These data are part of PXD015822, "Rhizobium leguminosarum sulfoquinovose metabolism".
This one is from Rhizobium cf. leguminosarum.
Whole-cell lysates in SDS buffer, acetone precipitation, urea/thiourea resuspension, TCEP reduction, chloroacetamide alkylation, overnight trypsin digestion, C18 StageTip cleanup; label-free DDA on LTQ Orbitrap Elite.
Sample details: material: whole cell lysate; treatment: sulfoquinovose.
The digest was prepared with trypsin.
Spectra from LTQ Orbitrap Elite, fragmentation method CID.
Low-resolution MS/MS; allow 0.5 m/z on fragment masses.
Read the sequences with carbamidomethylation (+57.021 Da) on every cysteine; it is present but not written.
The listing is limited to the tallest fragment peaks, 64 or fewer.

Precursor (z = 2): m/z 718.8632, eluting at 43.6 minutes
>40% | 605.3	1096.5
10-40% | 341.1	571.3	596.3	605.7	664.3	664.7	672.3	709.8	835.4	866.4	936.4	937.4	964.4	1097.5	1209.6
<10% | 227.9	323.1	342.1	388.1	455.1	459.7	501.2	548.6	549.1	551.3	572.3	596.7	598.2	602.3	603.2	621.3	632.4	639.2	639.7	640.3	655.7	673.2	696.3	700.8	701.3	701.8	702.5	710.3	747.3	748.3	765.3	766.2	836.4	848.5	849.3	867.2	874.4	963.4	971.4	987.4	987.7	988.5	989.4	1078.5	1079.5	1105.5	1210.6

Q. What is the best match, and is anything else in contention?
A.
1. NLICTYTPAAGGAK 99%

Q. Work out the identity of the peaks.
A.
571.3 y7
672.3 y8
835.4 y9
936.4 y10
1096.5 y11
1209.6 y12
605.3 y12²⁺
341.1 b3
501.2 b4
602.3 b5
765.3 b6
866.4 b7
963.4 b8
1105.5 b10
1078.5 y11-H2O
596.3 y12-H2O²⁺
323.1 b3-H2O
747.3 b6-H2O
848.5 b7-H2O
849.3 b7-NH3
709.8 parent-H2O²⁺
572.3 y7+i
673.2 y8+i
766.2 b6+i
836.4 y9+i
867.2 b7+i
937.4 y10+i
1097.5 y11+i
1210.6 y12+i

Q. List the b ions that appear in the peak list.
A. b3, b4, b5, b6, b7, b8 and b10.